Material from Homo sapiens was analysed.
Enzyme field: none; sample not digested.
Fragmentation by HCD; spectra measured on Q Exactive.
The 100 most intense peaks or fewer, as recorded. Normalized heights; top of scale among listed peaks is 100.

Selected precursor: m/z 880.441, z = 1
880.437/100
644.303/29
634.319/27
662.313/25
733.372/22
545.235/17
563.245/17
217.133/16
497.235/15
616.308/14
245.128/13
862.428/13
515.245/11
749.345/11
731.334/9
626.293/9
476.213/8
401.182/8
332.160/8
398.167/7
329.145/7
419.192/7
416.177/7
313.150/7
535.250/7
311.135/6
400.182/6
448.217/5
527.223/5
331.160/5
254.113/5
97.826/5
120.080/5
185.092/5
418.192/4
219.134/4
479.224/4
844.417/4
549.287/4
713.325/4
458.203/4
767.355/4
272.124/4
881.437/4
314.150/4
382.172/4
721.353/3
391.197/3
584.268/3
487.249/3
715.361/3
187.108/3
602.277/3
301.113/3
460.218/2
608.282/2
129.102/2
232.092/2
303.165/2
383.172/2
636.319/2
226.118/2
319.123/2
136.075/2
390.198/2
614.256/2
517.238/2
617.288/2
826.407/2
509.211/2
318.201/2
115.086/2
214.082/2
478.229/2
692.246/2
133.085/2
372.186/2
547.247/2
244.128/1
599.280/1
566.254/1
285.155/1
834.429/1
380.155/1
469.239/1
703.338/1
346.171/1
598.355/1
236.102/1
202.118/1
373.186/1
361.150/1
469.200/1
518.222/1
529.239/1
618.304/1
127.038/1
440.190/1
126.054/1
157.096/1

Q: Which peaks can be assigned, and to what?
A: 219.134 y2, 318.201 y3, 549.287 y6, 636.319 y7, 733.372 y8, 245.128 b2, 332.160 b3, 419.192 b4, 476.213 b5, 563.245 b6, 662.313 b7, 749.345 b8, 618.304 y7-18, 715.361 y8-18, 401.182 b4-18, 458.203 b5-18, 545.235 b6-18, 644.303 b7-18, 731.334 b8-18, 217.133 a2, 391.197 a4, 448.217 a5, 535.250 a6, 634.319 a7, 721.353 a8, 862.428 parent-18, 880.437 parent, 157.096 internal PS-28, 185.092 internal PS, 187.108 internal SV, 214.082 internal SSG-18, 226.118 internal GSV-18, 232.092 internal SSG, 244.128 internal GSV, 254.113 internal PSS-18, 272.124 internal PSS, 319.123 internal SSGS, 329.145 internal PSSG, 331.160 internal SGSV, 416.177 internal PSSGS, 515.245 internal PSSGSV, 120.080 imm. F, 881.437 parent M+1

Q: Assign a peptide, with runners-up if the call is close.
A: FPSSGSVSL
Probability correct: 0.99

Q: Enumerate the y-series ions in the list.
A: y2, y3, y6, y7 and y8.

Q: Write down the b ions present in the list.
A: b2, b3, b4, b5, b6, b7 and b8.

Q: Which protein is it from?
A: Protection of telomeres protein 1 (POT1, Q9NUX5), residues 315 to 323.

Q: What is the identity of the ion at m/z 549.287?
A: m/z 549.287, ion y6, the last 6 residues (SGSVSL), charge 1+.